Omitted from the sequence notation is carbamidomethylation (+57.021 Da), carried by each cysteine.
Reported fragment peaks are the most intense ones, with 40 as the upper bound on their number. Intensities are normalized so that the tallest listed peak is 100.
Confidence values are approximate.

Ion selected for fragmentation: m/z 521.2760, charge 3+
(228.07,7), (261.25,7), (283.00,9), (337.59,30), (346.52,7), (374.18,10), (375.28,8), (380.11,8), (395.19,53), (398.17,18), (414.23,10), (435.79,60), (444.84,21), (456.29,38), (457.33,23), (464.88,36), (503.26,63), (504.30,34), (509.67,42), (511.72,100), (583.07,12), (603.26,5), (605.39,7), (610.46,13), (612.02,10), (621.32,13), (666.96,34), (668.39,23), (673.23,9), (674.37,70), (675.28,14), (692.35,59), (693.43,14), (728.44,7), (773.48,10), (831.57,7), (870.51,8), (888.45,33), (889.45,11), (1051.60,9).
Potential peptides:
1) VPYFNAPVYLENK(+8) | 0.99
Molecular formula: C69[13C]6H108N14[15N]2O20
Calculated monoisotopic mass: 1560.8068 Da
Share of listed intensity explained: 47%
Protein: H/ACA ribonucleoprotein complex subunit 1 (GAR1, Q9NY12)
Position in protein: 95-107
Observed mass: 1560.806 Da
Annotation: b6-H2O(2+) or y5(2+) at 337.59, y3-H2O at 380.11, b7(2+) at 395.19, y3 at 398.17, y7(2+) at 435.79, b8(2+) at 444.84, b10(2+) at 583.07, b5-H2O at 603.26, b5 at 621.32, y5 at 674.37, y5+i at 675.28, b6 at 692.35, b6+i at 693.43, y6 at 773.48, y7 at 870.51, b8 at 888.45, b8+i at 889.45, b9 at 1051.60

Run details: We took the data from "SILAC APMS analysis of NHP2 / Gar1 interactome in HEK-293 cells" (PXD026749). The sample was sourced from Homo sapiens. Sample conditions: strain: HEK293 Flp-In T-REx; material: GFP-Trap immunoprecipitate from whole-cell extract; treatment: doxycycline induction of GFP-tagged bait; time: 3 h induction; extract: SDS-PAGE gel slices, in-gel trypsin digest; mixed silac conditions: parental control cells (light), GFP-NHP2 (medium), GFP-GAR1 (heavy). Cleaved with trypsin. Spectrometer: LTQ Orbitrap Elite. Fragment tolerance: 0.5 m/z.